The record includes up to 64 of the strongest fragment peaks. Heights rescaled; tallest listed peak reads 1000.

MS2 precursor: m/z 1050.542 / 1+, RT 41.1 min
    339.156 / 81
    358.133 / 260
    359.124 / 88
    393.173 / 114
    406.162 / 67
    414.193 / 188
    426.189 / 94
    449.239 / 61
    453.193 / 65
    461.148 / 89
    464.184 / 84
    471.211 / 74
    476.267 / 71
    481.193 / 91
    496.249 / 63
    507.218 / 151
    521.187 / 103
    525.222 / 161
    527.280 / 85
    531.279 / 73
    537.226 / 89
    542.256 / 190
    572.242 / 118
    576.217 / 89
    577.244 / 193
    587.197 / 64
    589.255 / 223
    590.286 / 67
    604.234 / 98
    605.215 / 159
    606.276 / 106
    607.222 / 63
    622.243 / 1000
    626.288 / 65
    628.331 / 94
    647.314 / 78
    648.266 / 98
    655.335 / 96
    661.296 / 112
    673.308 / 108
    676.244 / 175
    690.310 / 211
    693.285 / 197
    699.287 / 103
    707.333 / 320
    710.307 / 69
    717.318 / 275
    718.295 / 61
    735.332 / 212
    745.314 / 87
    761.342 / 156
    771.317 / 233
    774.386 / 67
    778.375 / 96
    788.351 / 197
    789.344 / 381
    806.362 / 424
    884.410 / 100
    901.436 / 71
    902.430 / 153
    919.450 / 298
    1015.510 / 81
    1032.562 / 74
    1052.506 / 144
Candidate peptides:
- TYQNDIALI, 0.99
Modifications: none | Calculated mass: 1049.5393 Da | Intensity explained: 48% | Cleavages seen: 6 of 8 | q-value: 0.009 | Organism: Homo sapiens | Observed mass: 1049.535 Da | Stretches of unproven order: T1-Q3
Identified fragments:
622.243 → b5
806.362 → b7
789.344 → b7-NH3
707.333 → a6
919.450 → b8
717.318 → b6-H2O
358.133 → internal QND
735.332 → b6
788.351 → b7-H2O
414.193 → internal NDIA
605.215 → b5-NH3
902.430 → b8-NH3
507.218 → b4
393.173 → b3
604.234 → b5-H2O
778.375 → a7
471.211 → internal QNDI
901.436 → b8-H2O
718.295 → b6-NH3

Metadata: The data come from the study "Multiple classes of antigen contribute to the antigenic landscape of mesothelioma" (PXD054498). The analysed material came from Homo sapiens. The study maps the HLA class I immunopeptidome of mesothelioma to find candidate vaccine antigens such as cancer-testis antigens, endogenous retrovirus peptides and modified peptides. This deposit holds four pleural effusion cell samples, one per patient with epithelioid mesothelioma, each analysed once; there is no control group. The sample: material: pleural effusion cells; clinical group: epithelioid malignant pleural mesothelioma; extract: HLA class I peptides (W6/32 immunoprecipitation). There was no protease digestion in this experiment. The instrument was Bruker Daltonics timsTOF series.